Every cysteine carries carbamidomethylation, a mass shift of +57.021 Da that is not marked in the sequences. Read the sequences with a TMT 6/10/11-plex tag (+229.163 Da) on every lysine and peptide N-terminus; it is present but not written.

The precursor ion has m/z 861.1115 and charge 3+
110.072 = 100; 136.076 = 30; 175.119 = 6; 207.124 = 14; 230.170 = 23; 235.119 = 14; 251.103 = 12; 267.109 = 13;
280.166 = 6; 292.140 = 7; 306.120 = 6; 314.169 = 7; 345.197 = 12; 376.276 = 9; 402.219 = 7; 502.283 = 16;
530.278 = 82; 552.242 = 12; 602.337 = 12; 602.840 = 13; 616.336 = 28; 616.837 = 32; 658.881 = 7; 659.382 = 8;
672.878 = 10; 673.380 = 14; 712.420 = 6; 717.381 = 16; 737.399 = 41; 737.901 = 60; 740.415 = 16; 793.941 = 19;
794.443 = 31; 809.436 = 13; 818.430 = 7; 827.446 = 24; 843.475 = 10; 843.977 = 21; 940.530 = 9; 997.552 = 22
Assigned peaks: immonium H at 110.07; immonium Y at 136.08; int. PH-CO at 207.12; cleaved tag at 230.17; int. PH at 235.12; int. HE at 267.11; int. GPH at 292.14; b1 at 345.20; b2 at 402.22; a3 at 502.28; b3 at 530.28; b10²⁺ at 616.34; b10²⁺ M+1 at 616.84; b11²⁺ at 672.88; b11²⁺ M+1 at 673.38; a5 at 712.42; b12²⁺ at 737.40; b12²⁺ M+1 at 737.90; b5 at 740.42; b13²⁺ at 793.94; b13²⁺ M+1 at 794.44; b6-H2O at 809.44; b6 at 827.45; b14²⁺ at 843.48; b7 at 940.53; b8 at 997.55
ID: DGQPLSLGPHIEIVHEGLDYY, almost certain, 99%
Monoisotopic mass: 2580.3063 Da | Error: +2.5 ppm | Protein match: Titin (Ttn, A2ASS6) | Protein's organism: Mus musculus | Observed mass: 2580.313 Da | Peptide ends: one end was not made by the enzyme

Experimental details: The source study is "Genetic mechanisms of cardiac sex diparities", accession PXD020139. Species: Mus musculus. Hearts lysed with or without subcellular fractionation, reduced (TCEP), alkylated (CAM), methanol/chloroform precipitated, trypsin digested, TMT 10-plex labelled (adult) or label-free (e9.5), StageTip or high-pH reversed-phase fractionated into 10 fractions, LC-MS/MS on Q Exactive HF. The sample: material: heart; mixed conditions: sexes and strains or genotypes in one TMT set; fraction: 3. Protease: trypsin. Instrument and fragmentation method: Q Exactive HF, HCD.